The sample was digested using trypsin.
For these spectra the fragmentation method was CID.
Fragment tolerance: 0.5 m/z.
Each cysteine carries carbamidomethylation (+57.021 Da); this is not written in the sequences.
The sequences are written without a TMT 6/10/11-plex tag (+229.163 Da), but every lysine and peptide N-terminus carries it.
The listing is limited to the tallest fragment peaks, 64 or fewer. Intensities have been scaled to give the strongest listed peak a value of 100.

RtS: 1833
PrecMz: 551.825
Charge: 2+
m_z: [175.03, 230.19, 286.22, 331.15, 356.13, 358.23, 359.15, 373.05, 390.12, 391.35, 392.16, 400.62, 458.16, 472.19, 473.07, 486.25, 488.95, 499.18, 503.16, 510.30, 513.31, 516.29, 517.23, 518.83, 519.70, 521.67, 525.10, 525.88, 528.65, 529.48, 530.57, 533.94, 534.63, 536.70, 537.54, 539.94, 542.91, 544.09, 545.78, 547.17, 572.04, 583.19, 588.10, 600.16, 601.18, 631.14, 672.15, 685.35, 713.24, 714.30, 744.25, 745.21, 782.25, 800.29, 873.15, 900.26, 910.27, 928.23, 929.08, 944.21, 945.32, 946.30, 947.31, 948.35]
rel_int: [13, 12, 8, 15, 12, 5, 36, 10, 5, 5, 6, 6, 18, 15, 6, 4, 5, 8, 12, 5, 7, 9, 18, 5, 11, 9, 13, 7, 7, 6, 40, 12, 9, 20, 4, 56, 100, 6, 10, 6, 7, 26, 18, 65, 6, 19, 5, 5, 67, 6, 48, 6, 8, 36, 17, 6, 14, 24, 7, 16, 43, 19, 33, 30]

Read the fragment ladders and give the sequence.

Precursor m/z 551.825 at 2+ works out to 1101.635 Da neutral mass.

With water plus a proton (19.018) as the starting point, the y ladder from the C-terminus reads:
y1 175.03: +156.01 = R
y3 390.12: +215.09 = a mass that would fit N + T, or Q + S
y4 503.16: +113.04 = L/I
y5 631.14: +127.98 = Q
y6 744.25: +113.11 = L/I
Taking the last y ion from MH+ leaves 358.39 = E with the terminal +229.16

The b ions, taken from the N-terminus, build up from a proton (1.007):
b1 359.15: +358.14 = E with the terminal +229.16
b2 472.19: +113.04 = L/I
b3 600.16: +127.97 = Q
b4 713.24: +113.08 = L/I
b5 800.29: +87.05 = S
b6 928.23: +127.94 = Q
End of the b ladder to MH+ - H2O: 156.40 = R

The matching peptide is ELQISQR; 1101.635 Da is its calculated mass. Telling L from I takes more than these masses.

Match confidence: 99%
Ions assigned: 175.03: y1 | 390.12: y3 | 503.16: y4 | 631.14: y5 | 744.25: y6 | 359.15: b1 | 472.19: b2 | 600.16: b3 | 713.24: b4 | 800.29: b5 | 928.23: b6 | 583.19: b3-NH3 | 782.25: b5-H2O | 910.27: b6-H2O | 331.15: a1 | 685.35: a4 | 373.05: y3-NH3 or y6(2+) | 542.91: prec-H2O(2+) | 473.07: b2 M+1 | 601.18: b3 M+1 | 714.30: b4 M+1 | 745.21: y6 M+1 | 929.08: b6 M+1